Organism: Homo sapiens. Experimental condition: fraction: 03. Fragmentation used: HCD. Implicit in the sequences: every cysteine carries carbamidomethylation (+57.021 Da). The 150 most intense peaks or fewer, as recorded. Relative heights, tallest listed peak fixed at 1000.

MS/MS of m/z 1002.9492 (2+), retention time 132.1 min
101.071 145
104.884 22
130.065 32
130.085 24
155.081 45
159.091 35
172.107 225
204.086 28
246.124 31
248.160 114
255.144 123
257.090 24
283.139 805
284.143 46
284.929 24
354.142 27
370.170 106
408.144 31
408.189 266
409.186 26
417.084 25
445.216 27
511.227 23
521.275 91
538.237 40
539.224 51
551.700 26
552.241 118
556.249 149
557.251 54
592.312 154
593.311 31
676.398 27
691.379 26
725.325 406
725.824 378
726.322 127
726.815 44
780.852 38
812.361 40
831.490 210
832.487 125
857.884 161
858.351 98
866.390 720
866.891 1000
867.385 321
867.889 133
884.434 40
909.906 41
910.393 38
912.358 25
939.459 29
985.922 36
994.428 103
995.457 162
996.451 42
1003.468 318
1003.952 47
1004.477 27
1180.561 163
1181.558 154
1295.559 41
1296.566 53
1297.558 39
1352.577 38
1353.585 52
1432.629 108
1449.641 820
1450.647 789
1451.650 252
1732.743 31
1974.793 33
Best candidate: WSPGQPGN[+0.9840]GQGSCVALCTK
Reliability: high, 85%
Could also be: WSPGQPGNGQ[+0.9840]GSCVALCTK (very low, 15%)
Molecular formula: C83H129N25O29S2 | Theoretical neutral mass: 2003.8829 Da | Share of listed intensity explained: 74% | Protein: Proteoglycan 3 (PRG3, Q9Y2Y8) | Precursor neutral mass: 2003.884 Da
Marked peaks for the first candidate:
866.891 → y17++ iso1
1449.641 → y14
283.139 → int(PGQ)
1450.647 → y14 iso1
866.390 → y17++
725.325 → y14++
725.824 → y14++ iso1
408.189 → y3
1451.650 → y14 iso2
995.457 → y9
857.884 → y17-NH3++
592.312 → y5
556.249 → b5
101.071 → Q immonium
726.322 → y14++ iso2
552.241 → int(PGQPGN[+0.9840])
248.160 → y2
1432.629 → y14-NH3
370.170 → int(SPGQ)
994.428 → precursor-NH3++
521.275 → y4
557.251 → b5 iso1
1296.566 → y12 iso1
1353.585 → y13 iso1
539.224 → b5-NH3
284.143 → int(PGQ) iso1
155.081 → int(PG)
909.906 → y18++
1295.559 → y12
538.237 → b5-H2O
1297.558 → y12 iso2
1352.577 → y13
159.091 → W immonium
593.311 → y5 iso1
246.124 → a2
691.379 → y6
130.085 → y1-NH3